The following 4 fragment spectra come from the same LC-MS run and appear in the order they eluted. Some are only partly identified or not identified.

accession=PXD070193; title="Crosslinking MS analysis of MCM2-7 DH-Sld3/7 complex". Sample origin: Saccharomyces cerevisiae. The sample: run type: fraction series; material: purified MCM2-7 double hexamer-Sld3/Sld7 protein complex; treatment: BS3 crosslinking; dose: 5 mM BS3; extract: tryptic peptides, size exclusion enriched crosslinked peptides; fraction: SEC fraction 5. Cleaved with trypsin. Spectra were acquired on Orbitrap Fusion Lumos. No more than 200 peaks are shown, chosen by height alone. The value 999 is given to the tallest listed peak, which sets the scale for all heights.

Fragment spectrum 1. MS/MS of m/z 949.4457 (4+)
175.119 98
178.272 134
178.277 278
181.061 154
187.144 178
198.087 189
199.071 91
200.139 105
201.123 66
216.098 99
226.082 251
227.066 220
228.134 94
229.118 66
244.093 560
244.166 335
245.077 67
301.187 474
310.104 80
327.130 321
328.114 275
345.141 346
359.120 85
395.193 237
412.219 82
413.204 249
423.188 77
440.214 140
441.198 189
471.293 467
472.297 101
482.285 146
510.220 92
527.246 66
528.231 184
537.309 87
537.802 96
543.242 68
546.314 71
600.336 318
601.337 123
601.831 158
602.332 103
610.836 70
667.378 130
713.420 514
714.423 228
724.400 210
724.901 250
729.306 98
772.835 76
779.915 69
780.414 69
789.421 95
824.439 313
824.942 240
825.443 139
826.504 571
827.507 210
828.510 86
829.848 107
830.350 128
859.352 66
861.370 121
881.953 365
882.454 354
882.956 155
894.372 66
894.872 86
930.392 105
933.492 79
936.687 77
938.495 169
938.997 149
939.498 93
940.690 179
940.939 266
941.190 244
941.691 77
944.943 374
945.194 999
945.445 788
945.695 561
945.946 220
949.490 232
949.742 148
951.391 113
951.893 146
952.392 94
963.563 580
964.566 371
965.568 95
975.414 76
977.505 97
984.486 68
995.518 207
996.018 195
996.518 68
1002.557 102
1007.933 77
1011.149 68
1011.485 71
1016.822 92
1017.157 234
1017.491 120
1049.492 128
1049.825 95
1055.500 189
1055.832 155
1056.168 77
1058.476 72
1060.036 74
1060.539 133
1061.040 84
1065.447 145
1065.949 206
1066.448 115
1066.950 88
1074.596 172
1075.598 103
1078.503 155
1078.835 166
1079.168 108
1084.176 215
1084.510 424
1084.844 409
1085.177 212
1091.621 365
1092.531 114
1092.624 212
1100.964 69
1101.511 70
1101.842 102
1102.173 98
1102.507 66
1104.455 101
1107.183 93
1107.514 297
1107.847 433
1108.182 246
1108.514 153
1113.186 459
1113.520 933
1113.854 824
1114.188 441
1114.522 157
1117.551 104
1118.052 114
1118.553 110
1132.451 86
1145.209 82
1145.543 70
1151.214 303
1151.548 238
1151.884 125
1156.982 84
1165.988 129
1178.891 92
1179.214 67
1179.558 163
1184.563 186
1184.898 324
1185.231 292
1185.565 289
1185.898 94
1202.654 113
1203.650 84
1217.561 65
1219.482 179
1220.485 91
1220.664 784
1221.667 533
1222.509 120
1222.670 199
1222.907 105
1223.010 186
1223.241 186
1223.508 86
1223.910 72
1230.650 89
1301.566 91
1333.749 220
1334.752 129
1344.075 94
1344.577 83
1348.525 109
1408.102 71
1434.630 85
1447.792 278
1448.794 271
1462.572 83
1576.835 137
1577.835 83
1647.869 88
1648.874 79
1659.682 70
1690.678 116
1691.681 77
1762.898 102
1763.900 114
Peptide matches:
- QDTLSSDATRNENEDENLDAENIEQHLLEK[+42.0106]GPK: probable
Formula: C155H248N46O65
Intensity explained: 74%
Cleavages seen: 24 of 32
From protein: DNA replication licensing factor MCM7 (MCM7, P38132)
Organism: Saccharomyces cerevisiae
Peak labels:
m/z 945.194: precursor-NH3⁴⁺
m/z 1113.520: y29³⁺ isotope
m/z 1113.854: y29³⁺ 2nd isotope
m/z 945.445: precursor-NH3⁴⁺ isotope
m/z 1220.664: y10
m/z 963.563: y8
m/z 826.504: y7
m/z 945.695: precursor-NH3⁴⁺ 2nd isotope
m/z 244.093: b2
m/z 1221.667: y10 isotope
m/z 713.420: y6
m/z 301.187: y3
m/z 471.293: y4
m/z 1113.186: y29³⁺
m/z 1114.188: y29³⁺ 3rd isotope
m/z 1084.510: y28³⁺ isotope
m/z 1084.844: y28³⁺ 2nd isotope
m/z 944.943: precursor-H2O⁴⁺
m/z 964.566: y8 isotope
m/z 881.953: y15²⁺
m/z 1091.621: y9
m/z 882.454: y15²⁺ isotope
m/z 345.141: b3
m/z 244.166: y2
m/z 1184.898: y31³⁺ isotope
m/z 327.130: b3-H2O
m/z 600.336: y5
m/z 824.439: y14²⁺
m/z 1185.231: y31³⁺ 2nd isotope
m/z 1185.565: y31³⁺ 3rd isotope
m/z 1447.792: y12
m/z 328.114: b3-NH3
m/z 1448.794: y12 isotope
m/z 226.082: b2-H2O
m/z 724.901: y12²⁺ isotope
m/z 824.942: y14²⁺ isotope
m/z 1017.157: y26³⁺ isotope
m/z 714.423: y6 isotope
m/z 1333.749: y11
m/z 227.066: b2-NH3
m/z 945.946: precursor-NH3⁴⁺ 3rd isotope
m/z 1084.176: y28³⁺
m/z 1085.177: y28³⁺ 3rd isotope
m/z 1092.624: y9 isotope
m/z 724.400: y12²⁺
m/z 827.507: y7 isotope
m/z 995.518: y17²⁺
m/z 1065.949: b19-NH3²⁺
m/z 1222.670: y10 2nd isotope
m/z 996.018: y17²⁺ isotope
m/z 441.198: b4-NH3
m/z 1184.563: y31³⁺
m/z 1223.010: b22-H2O²⁺ isotope
m/z 1223.241: y32³⁺ isotope
m/z 528.231: b5-NH3
m/z 1074.596: y9-NH3
m/z 938.495: y16²⁺
m/z 601.831: y10-H2O²⁺
m/z 882.956: y15²⁺ 2nd isotope
m/z 938.997: y16²⁺ isotope
m/z 951.893: b17-H2O²⁺ isotope
m/z 482.285: y8²⁺
m/z 1065.447: b19-H2O²⁺
m/z 440.214: b4-H2O
m/z 825.443: y14²⁺ 2nd isotope
m/z 1576.835: y13
m/z 1060.539: y18²⁺ isotope
m/z 667.378: y11²⁺
m/z 1165.988: b21-NH3²⁺
m/z 1334.752: y11 isotope
m/z 830.350: b15-H2O²⁺ isotope
m/z 601.337: y5 isotope
m/z 1017.491: y26³⁺ 2nd isotope
m/z 1222.509: b22-H2O²⁺
m/z 1066.448: b19-NH3²⁺ isotope
m/z 1763.900: y15 isotope
m/z 1118.052: y19²⁺ isotope
m/z 1202.654: y10-H2O
m/z 951.391: b17-H2O²⁺
m/z 1118.553: y19²⁺ 2nd isotope
m/z 829.848: b15-H2O²⁺
m/z 200.139: internal-NL-CO
m/z 1222.907: y32³⁺
m/z 1117.551: y19²⁺
m/z 1075.598: y9-NH3 isotope
m/z 602.332: y10-H2O²⁺ isotope
m/z 1762.898: y15
m/z 472.297: y4 isotope
m/z 216.098: a2
m/z 729.306: b7-H2O
m/z 537.802: y9-NH3²⁺
m/z 965.568: y8 2nd isotope
m/z 952.392: b17-H2O²⁺ 2nd isotope
m/z 228.134: internal-NL
m/z 1344.075: b24-NH3²⁺
m/z 939.498: y16²⁺ 2nd isotope
m/z 1016.822: y26³⁺
m/z 1301.566: b12-NH3
m/z 1066.950: b19-NH3²⁺ 2nd isotope
m/z 1647.869: y14
m/z 537.309: y9-H2O²⁺
m/z 1223.508: b22-H2O²⁺ 2nd isotope
m/z 894.872: b16-H2O²⁺ isotope
m/z 828.510: y7 2nd isotope
m/z 359.120: internal-NED
m/z 1203.650: y10-H2O isotope
m/z 1061.040: y18²⁺ 2nd isotope
m/z 1577.835: y13 isotope
m/z 1344.577: b24-NH3²⁺ isotope
m/z 1648.874: y14 isotope
m/z 1007.933: b18-H2O²⁺
m/z 1060.036: y18²⁺
m/z 1058.476: b10-NH3
m/z 546.314: y9²⁺
m/z 1408.102: b25-NH3²⁺
m/z 1659.682: b15-NH3
m/z 610.836: y10²⁺
m/z 780.414: y13-H2O²⁺ isotope
m/z 1100.964: b20-H2O²⁺
m/z 779.915: y13-H2O²⁺
m/z 996.518: y17²⁺ 2nd isotope
m/z 245.077: internal-ED
m/z 229.118: internal-LD
m/z 527.246: b5-H2O
m/z 894.372: b16-H2O²⁺
m/z 201.123: internal-LS

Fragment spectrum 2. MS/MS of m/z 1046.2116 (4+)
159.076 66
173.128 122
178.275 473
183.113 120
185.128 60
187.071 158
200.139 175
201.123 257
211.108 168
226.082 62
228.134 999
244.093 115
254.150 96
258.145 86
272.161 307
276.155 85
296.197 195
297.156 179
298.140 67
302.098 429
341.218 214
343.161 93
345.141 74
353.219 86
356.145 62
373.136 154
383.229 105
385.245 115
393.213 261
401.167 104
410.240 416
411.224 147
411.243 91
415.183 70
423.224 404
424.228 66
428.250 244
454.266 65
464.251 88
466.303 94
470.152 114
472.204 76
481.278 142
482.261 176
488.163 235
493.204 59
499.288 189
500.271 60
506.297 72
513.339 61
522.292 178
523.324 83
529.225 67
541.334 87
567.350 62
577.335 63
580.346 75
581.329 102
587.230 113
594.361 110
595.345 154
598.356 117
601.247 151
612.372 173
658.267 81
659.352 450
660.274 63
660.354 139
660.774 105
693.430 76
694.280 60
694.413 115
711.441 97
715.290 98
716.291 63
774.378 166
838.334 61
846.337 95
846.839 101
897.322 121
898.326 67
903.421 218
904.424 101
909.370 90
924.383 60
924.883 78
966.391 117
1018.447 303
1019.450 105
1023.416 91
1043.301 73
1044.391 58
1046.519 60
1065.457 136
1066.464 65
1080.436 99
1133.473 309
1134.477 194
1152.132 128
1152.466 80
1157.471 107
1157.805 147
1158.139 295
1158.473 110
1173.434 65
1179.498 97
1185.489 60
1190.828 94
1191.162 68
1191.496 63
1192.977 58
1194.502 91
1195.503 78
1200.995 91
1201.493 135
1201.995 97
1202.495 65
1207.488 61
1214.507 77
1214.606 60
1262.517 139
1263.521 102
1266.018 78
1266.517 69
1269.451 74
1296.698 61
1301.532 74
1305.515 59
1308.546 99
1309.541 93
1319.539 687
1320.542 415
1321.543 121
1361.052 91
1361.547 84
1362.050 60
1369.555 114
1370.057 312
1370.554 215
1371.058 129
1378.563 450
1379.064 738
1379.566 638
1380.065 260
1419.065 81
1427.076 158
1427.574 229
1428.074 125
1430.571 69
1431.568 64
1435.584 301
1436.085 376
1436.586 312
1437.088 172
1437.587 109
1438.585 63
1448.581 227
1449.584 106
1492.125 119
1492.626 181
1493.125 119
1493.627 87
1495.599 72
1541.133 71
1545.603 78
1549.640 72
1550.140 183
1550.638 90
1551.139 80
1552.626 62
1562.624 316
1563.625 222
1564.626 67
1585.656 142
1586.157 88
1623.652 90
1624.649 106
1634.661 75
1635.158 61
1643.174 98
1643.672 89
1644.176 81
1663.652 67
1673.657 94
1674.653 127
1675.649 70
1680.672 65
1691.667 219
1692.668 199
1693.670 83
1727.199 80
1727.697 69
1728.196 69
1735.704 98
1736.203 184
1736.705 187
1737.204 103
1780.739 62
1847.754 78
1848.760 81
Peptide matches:
- LNLSLAVGEDADINPEEHSNSGAGVENEGEDDEDHVFEK selected as M+1: favoured
- LNLSLAVGEDADIN[+0.9840]PEEHSNSGAGVENEGEDDEDHVFEK: outside chance
A deamidated peptide is hard to tell from a heavier isotope of the unmodified one.
Peak labels under the best match:
m/z 228.134: b2
m/z 1379.064: y25²⁺ isotope
m/z 1319.539: y11
m/z 1379.566: y25²⁺ 2nd isotope
m/z 659.352: y5
m/z 1378.563: y25²⁺
m/z 302.098: internal-GED
m/z 410.240: b4-H2O
m/z 1320.542: y11 isotope
m/z 423.224: y3
m/z 1436.085: y26²⁺ isotope
m/z 1562.624: y13
m/z 1370.057: y25-NH3²⁺
m/z 1436.586: y26²⁺ 2nd isotope
m/z 1133.473: y9
m/z 272.161: internal-SLA
m/z 1018.447: y8
m/z 1435.584: y26²⁺
m/z 1158.139: y32³⁺ 2nd isotope
m/z 1380.065: y25²⁺ 3rd isotope
m/z 201.123: internal-LS
m/z 428.250: b4
m/z 1427.574: y26-NH3²⁺ isotope
m/z 1448.581: y12
m/z 1563.625: y13 isotope
m/z 1691.667: y14
m/z 903.421: y7
m/z 1370.554: y25-NH3²⁺ isotope
m/z 341.218: b3
m/z 1692.668: y14 isotope
m/z 1134.477: y9 isotope
m/z 1736.705: y32²⁺ 2nd isotope
m/z 1736.203: y32²⁺ isotope
m/z 1550.140: y28²⁺ isotope
m/z 1492.626: y27²⁺ isotope
m/z 522.292: y4
m/z 200.139: a2
m/z 612.372: b6
m/z 1437.088: y26²⁺ 3rd isotope
m/z 211.108: b2-NH3
m/z 774.378: y6
m/z 187.071: internal-GE
m/z 1427.076: y26-NH3²⁺
m/z 373.136: internal-ENE
m/z 595.345: b6-NH3
m/z 411.224: b4-NH3
m/z 1157.805: y32³⁺ isotope
m/z 660.354: y5 isotope
m/z 1262.517: y10
m/z 1201.493: y22²⁺ isotope
m/z 1371.058: y25-NH3²⁺ 2nd isotope
m/z 1674.653: y14-NH3
m/z 1428.074: y26-NH3²⁺ 2nd isotope
m/z 173.128: internal-LS-CO
m/z 1321.543: y11 2nd isotope
m/z 183.113: internal-LS-H2O
m/z 1492.125: y27²⁺
m/z 1493.125: y27²⁺ 2nd isotope
m/z 385.245: internal-LSLA
m/z 694.413: b7-NH3
m/z 244.093: internal-EN
m/z 1369.555: y25-H2O²⁺
m/z 594.361: b6-H2O
m/z 1158.473: y32³⁺ 3rd isotope
m/z 1157.471: y32³⁺
m/z 1449.584: y12 isotope
m/z 660.774: y11²⁺ isotope
m/z 1019.450: y8 isotope
m/z 401.167: internal-VGED
m/z 1737.204: y32²⁺ 3rd isotope
m/z 1263.521: y10 isotope
m/z 846.839: y14²⁺ isotope
m/z 904.424: y7 isotope
m/z 1080.436: y20-NH3²⁺
m/z 1735.704: y32²⁺
m/z 1201.995: y22²⁺ 2nd isotope
m/z 711.441: b7
m/z 254.150: internal-SLA-H2O
m/z 846.337: y14²⁺
m/z 1673.657: y14-H2O
m/z 343.161: internal-DIN
m/z 411.243: b4-H2O isotope
m/z 1023.416: y19-NH3²⁺
m/z 1200.995: y22²⁺
m/z 1550.638: y28²⁺ 2nd isotope
m/z 541.334: b5
m/z 1493.627: y27²⁺ 3rd isotope
m/z 258.145: y2-H2O
m/z 276.155: y2
m/z 523.324: b5-H2O
m/z 1693.670: y14 2nd isotope
m/z 1848.760: y16 isotope
m/z 1727.199: y32-NH3²⁺
m/z 1551.139: y28²⁺ 3rd isotope
m/z 924.883: y16²⁺ isotope
m/z 1847.754: y16
m/z 1545.603: y13-NH3
m/z 693.430: b7-H2O
m/z 472.204: internal-VENE
m/z 1301.532: y11-H2O
m/z 1549.640: y28²⁺
m/z 1541.133: y28-NH3²⁺
m/z 1675.649: y14-NH3 isotope
m/z 415.183: internal-DADI
m/z 1430.571: y12-H2O
m/z 1727.697: y32-NH3²⁺ isotope
m/z 1728.196: y32-NH3²⁺ 2nd isotope
m/z 1564.626: y13 2nd isotope
m/z 424.228: y3 isotope
m/z 159.076: internal-GE-CO
m/z 1202.495: y22²⁺ 3rd isotope
m/z 1431.568: y12-H2O isotope
m/z 660.274: y11²⁺
m/z 226.082: internal-EN-H2O
m/z 356.145: internal-PEE
m/z 513.339: a5
m/z 924.383: y16²⁺
m/z 694.280: internal-PEEHSN
m/z 185.128: internal-LA
m/z 493.204: internal-PEEH

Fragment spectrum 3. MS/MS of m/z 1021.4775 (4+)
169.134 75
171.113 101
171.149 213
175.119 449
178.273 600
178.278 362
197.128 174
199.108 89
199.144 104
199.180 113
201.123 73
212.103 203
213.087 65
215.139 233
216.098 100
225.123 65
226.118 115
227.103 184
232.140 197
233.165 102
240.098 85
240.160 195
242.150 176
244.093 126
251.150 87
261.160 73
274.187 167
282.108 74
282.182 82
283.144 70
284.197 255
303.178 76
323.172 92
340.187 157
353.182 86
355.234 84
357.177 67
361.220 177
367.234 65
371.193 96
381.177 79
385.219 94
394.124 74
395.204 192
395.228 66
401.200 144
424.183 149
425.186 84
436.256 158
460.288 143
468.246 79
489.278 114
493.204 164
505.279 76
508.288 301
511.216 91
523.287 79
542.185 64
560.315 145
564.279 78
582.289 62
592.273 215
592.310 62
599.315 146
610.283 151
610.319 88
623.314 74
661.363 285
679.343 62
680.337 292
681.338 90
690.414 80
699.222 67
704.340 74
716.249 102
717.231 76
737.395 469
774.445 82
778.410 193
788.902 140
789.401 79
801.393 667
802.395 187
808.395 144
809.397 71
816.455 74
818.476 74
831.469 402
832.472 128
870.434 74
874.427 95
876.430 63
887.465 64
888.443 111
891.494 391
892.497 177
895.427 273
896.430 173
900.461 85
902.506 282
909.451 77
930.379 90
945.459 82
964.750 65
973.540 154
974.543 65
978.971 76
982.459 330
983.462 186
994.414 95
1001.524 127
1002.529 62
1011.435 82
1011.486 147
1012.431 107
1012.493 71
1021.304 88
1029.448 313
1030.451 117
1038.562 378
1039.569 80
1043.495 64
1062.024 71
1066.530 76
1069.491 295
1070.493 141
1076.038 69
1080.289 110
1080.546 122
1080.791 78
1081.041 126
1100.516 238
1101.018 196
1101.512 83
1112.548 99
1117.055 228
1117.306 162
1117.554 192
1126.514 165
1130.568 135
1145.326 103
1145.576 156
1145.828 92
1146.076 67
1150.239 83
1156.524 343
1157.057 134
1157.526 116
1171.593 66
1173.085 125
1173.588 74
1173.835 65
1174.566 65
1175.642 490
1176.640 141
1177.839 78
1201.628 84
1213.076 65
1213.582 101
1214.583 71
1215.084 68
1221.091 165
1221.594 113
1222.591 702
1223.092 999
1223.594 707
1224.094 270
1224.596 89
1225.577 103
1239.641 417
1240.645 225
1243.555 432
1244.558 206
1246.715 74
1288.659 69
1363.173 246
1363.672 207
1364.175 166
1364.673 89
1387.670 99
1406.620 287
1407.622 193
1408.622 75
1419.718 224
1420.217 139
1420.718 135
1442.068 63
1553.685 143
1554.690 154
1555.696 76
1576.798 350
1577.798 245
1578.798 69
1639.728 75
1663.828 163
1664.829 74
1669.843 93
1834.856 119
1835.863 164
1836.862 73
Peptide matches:
- EDNNSSSPVVPNPDSVPPQLSSPALFYSSSSSQGDIYGR selected as M+1: probable
Formula: C175H265N47O66
Intensity explained: 34%
Cleavages seen: 18 of 38
From protein: DNA replication licensing factor MCM4 (MCM4, P30665)
Organism: Saccharomyces cerevisiae
Peak labels:
m/z 1223.092: y23²⁺ isotope
m/z 1223.594: y23²⁺ 2nd isotope
m/z 1222.591: y23²⁺
m/z 175.119: y1
m/z 1243.555: y12
m/z 1156.524: y11
m/z 982.459: y9
m/z 1029.448: b10
m/z 508.288: y4
m/z 1069.491: y10
m/z 680.337: y6
m/z 1406.620: y13
m/z 895.427: y8
m/z 1224.094: y23²⁺ 3rd isotope
m/z 1244.558: y12 isotope
m/z 232.140: y2
m/z 1407.622: y13 isotope
m/z 395.204: y3
m/z 983.462: y9 isotope
m/z 896.430: y8 isotope
m/z 1835.863: y17 isotope
m/z 436.256: internal-PPQL
m/z 1554.690: y14 isotope
m/z 610.283: internal-PNPDSV
m/z 424.183: internal-PNPD
m/z 808.395: y7
m/z 1553.685: y14
m/z 1070.493: y10 isotope
m/z 1834.856: y17
m/z 1030.451: b10 isotope
m/z 1157.526: y11 isotope
m/z 1012.431: b10-NH3
m/z 716.249: b7-H2O
m/z 371.193: internal-SSPV
m/z 323.172: internal-PPQ
m/z 511.216: internal-PNPDS
m/z 930.379: b9
m/z 681.338: y6 isotope
m/z 610.319: internal-PPQLSS
m/z 425.186: internal-PNPD isotope
m/z 1011.435: b10-H2O
m/z 282.182: internal-PAL
m/z 523.287: internal-PPQLS
m/z 717.231: b7-NH3
m/z 1555.696: y14 2nd isotope
m/z 1408.622: y13 2nd isotope
m/z 623.314: y5
m/z 1836.862: y17 2nd isotope
m/z 809.397: y7 isotope
m/z 542.185: b5-H2O
m/z 592.310: internal-PALFY
m/z 679.343: internal-PALFYS

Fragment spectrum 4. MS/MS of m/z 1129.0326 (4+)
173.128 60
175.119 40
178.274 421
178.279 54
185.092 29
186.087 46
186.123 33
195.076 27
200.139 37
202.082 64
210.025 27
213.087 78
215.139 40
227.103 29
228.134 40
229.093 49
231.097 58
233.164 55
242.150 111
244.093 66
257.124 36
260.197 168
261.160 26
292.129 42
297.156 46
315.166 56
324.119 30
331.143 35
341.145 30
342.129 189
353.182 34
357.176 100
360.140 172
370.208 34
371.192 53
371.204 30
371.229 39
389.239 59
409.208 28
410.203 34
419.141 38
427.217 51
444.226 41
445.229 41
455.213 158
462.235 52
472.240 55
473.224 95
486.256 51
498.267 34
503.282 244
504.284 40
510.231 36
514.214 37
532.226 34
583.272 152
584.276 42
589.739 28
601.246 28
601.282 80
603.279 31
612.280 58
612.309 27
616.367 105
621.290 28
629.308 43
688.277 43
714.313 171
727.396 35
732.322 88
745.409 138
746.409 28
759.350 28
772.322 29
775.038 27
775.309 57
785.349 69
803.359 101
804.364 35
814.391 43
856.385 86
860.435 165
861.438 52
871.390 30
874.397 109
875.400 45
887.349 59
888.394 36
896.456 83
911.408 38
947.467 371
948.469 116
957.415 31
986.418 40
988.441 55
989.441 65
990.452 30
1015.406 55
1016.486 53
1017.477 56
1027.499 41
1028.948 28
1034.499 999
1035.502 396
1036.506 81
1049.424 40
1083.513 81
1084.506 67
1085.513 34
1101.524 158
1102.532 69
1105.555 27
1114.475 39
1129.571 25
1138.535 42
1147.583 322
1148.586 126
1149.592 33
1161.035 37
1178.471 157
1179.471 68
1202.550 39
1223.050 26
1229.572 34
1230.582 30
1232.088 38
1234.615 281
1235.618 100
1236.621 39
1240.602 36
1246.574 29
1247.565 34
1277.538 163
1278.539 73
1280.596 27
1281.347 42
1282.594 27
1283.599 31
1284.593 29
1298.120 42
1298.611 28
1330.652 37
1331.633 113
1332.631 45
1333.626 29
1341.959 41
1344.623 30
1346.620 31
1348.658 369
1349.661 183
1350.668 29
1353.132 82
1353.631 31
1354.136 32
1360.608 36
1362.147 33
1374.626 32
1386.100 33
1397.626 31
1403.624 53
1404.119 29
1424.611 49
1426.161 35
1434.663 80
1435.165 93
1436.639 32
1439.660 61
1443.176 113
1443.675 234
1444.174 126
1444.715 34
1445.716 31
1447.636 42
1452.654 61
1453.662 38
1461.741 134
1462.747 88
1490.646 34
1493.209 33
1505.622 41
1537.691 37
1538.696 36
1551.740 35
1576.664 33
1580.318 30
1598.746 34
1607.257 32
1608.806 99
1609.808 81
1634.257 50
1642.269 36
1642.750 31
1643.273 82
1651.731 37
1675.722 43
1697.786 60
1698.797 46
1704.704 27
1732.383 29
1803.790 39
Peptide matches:
- ETELQMAANLQANNVYQDNERDQEVFLNSLSSDEINELK selected as M+1: uncertain
- ETELQMAANLQANNVYQDN[+0.9840]ERDQEVFLNSLSSDEINELK: outside chance
- ETELQMAANLQANNVYQDNER[+0.9840]DQEVFLNSLSSDEINELK: outside chance
Peak labels under the best match:
m/z 1034.499: y9
m/z 1035.502: y9 isotope
m/z 947.467: y8
m/z 1348.658: y12
m/z 1147.583: y10
m/z 1234.615: y11
m/z 503.282: y4
m/z 1443.675: y24²⁺ isotope
m/z 342.129: b3-H2O
m/z 1349.661: y12 isotope
m/z 360.140: b3
m/z 714.313: b6-H2O
m/z 260.197: y2
m/z 860.435: y7
m/z 455.213: b4-H2O
m/z 1101.524: b10
m/z 583.272: b5-H2O
m/z 745.409: y6
m/z 1461.741: y13
m/z 1148.586: y10 isotope
m/z 1444.174: y24²⁺ 2nd isotope
m/z 948.469: y8 isotope
m/z 1443.176: y24²⁺
m/z 1331.633: y12-NH3
m/z 242.150: internal-LQ
m/z 874.397: b8
m/z 616.367: y5
m/z 803.359: b7
m/z 1235.618: y11 isotope
m/z 357.176: internal-QEV
m/z 1608.806: y14
m/z 473.224: b4
m/z 1435.165: y24-NH3²⁺ isotope
m/z 732.322: b6
m/z 1462.747: y13 isotope
m/z 856.385: b8-H2O
m/z 1353.132: y23-NH3²⁺
m/z 1036.506: y9 2nd isotope
m/z 1609.808: y14 isotope
m/z 1083.513: b10-H2O
m/z 1434.663: y24-NH3²⁺
m/z 601.282: b5
m/z 213.087: b2-H2O
m/z 1102.532: b10 isotope
m/z 785.349: b7-H2O
m/z 244.093: internal-QD
m/z 989.441: b9 isotope
m/z 202.082: internal-NS
m/z 1452.654: b25²⁺
m/z 1697.786: y29-NH3²⁺
m/z 389.239: y3
m/z 231.097: b2
m/z 315.166: internal-LNS
m/z 1017.477: y9-NH3
m/z 233.164: internal-FL-CO
m/z 988.441: b9
m/z 472.240: internal-TELQ
m/z 1016.486: y9-H2O
m/z 371.192: internal-ELQ
m/z 462.235: internal-FLNS
m/z 861.438: y7 isotope
m/z 486.256: y4-NH3
m/z 229.093: internal-NN
m/z 297.156: internal-LNS-H2O
m/z 186.087: internal-AN
m/z 1332.631: y12-NH3 isotope
m/z 875.400: b8 isotope
m/z 292.129: internal-YQ
m/z 584.276: b5-H2O isotope
m/z 445.229: a4
m/z 444.226: internal-LQMA
m/z 228.134: internal-NL
m/z 504.284: y4 isotope
m/z 371.229: y3-H2O
m/z 1236.621: y11 2nd isotope
m/z 419.141: internal-SSDE
m/z 1330.652: y12-H2O
m/z 200.139: internal-NL-CO
m/z 1642.269: y28²⁺
m/z 257.124: internal-AAN
m/z 727.396: y6-H2O
m/z 331.143: internal-QMA
m/z 804.364: b7 isotope
m/z 353.182: internal-ELQ-H2O
m/z 370.208: internal-AANL
m/z 1229.572: b11
m/z 1444.715: y13-NH3
m/z 1149.592: y10 2nd isotope
m/z 1354.136: y23-NH3²⁺ 2nd isotope
m/z 1353.631: y23-NH3²⁺ isotope
m/z 1283.599: b12-NH3
m/z 1397.626: b13-NH3
m/z 1445.716: y13-NH3 isotope
m/z 1230.582: b11 isotope
m/z 990.452: b9 2nd isotope
m/z 1333.626: y12-NH3 2nd isotope
m/z 1350.668: y12 2nd isotope
m/z 1284.593: b12-NH3 isotope
m/z 746.409: y6 isotope
m/z 261.160: internal-FL